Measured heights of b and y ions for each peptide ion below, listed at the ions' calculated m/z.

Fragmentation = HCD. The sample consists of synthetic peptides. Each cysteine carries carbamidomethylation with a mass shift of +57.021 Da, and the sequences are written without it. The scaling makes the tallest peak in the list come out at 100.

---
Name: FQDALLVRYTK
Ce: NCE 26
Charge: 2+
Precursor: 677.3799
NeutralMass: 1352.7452
peakList:
  147.113: 15  # y1
  248.160: 8  # y2
  276.134: 64  # b2
  391.161: 41  # b3
  411.224: 8  # y3
  462.198: 23  # b4
  472.272: 3  # b8++
  482.303: 10  # y8++
  539.816: 17  # y9++
  553.803: 5  # b9++
  567.325: 34  # y4
  575.282: 13  # b5
  603.846: 30  # y10++
  666.393: 43  # y5
  688.366: 8  # b6
  779.477: 59  # y6
  787.435: 3  # b7
  892.561: 39  # y7
  943.536: 9  # b8
  963.599: 32  # y8
  1078.625: 100  # y9
  1106.599: 8  # b9
  1207.647: 14  # b10

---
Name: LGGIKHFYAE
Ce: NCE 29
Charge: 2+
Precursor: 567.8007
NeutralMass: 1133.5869
peakList:
  148.060: 26  # y1
  171.113: 12  # b2
  219.098: 43  # y2
  228.134: 12  # b3
  341.218: 5  # b4
  377.224: 13  # b7++
  382.161: 9  # y3
  458.756: 66  # b8++
  482.748: 17  # y8++
  494.274: 100  # b9++
  511.259: 48  # y9++
  606.372: 9  # b6
  666.288: 7  # y5
  753.441: 37  # b7
  794.383: 16  # y6
  916.504: 34  # b8
  964.489: 8  # y8
  987.541: 15  # b9
  1021.510: 16  # y9

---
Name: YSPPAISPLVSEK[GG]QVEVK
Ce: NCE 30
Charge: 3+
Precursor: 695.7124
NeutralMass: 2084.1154
peakList:
  147.113: 34  # y1
  246.181: 36  # y2
  251.103: 20  # b2
  375.224: 20  # y3
  422.748: 7  # y6++
  474.292: 16  # y4
  487.269: 9  # y7++
  530.785: 35  # y8++
  580.320: 21  # y9++
  602.351: 20  # y5
  685.388: 15  # y11++
  728.904: 19  # y12++
  785.446: 7  # y13++
  820.965: 5  # y14++
  844.489: 32  # y6
  869.491: 47  # y15++
  918.017: 100  # y16++
  973.531: 18  # y7
  1060.563: 76  # y8
  1159.632: 13  # y9
  1369.769: 19  # y11
  1456.801: 7  # y12

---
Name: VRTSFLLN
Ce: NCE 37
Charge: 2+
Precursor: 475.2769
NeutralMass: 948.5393
peakList:
  133.061: 100  # y1
  246.145: 11  # y2
  256.177: 6  # b2
  357.224: 2  # b3
  444.257: 11  # b4
  591.325: 82  # b5
  704.409: 82  # b6
  817.493: 13  # b7

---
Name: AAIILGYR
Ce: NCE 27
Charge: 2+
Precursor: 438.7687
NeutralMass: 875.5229
peakList:
  143.081: 13  # b2
  175.119: 6  # y1
  256.166: 41  # b3
  311.190: 2  # y5++
  338.182: 3  # y2
  367.732: 3  # y6++
  369.250: 14  # b4
  395.204: 50  # y3
  508.288: 100  # y4
  621.372: 86  # y5
  734.456: 28  # y6
  805.493: 4  # y7